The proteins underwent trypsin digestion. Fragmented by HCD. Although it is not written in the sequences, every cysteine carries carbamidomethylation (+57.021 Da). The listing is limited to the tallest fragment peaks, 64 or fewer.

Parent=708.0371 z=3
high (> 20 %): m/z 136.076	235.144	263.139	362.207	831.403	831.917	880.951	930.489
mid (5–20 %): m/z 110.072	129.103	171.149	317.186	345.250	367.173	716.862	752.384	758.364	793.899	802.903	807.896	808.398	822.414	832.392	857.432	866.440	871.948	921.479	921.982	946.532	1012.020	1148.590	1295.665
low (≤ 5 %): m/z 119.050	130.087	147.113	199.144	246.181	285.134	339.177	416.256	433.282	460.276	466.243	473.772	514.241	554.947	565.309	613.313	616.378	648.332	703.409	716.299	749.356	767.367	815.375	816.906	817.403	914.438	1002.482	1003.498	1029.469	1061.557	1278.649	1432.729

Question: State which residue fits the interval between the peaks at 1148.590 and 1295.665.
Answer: Observed 147.075, residue mass 147.068, matched to phenylalanine (F).

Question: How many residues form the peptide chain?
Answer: Residues: 19.

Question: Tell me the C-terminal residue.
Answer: K (lysine).

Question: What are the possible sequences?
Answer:
#1 VYVVGTAHFSDDSKRDVVK: 99%

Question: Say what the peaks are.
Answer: a2 (235.144), b2 (263.139), imm(Y) (136.076), y16++ (880.951), y17++ (930.489), b3 (362.207), b15++ (831.917), y10 (1148.590), y12++ (716.862), y8 (946.532), y11 (1295.665), y17-H2O++ M+1 (921.982), internal-VV-CO (171.149), y16-H2O++ (871.948), y15-H2O++ (822.414), y17-H2O++ (921.479), y3 (345.250), y13++ (752.384), y1-H2O (129.103), imm(H) (110.072), y14++ (802.903), y18++ (1012.020), internal-GTAH (367.173), y14-H2O++ (793.899), y1 (147.113), internal-HF (285.134), y1-NH3 (130.087), y5 (616.378), y7++ (416.256), y4 (460.276), prec++ (1061.557), y12 (1432.729), y2 (246.181), internal-VV (199.144), y8++ (473.772), y11++ (648.332), y18-NH3++ (1003.498)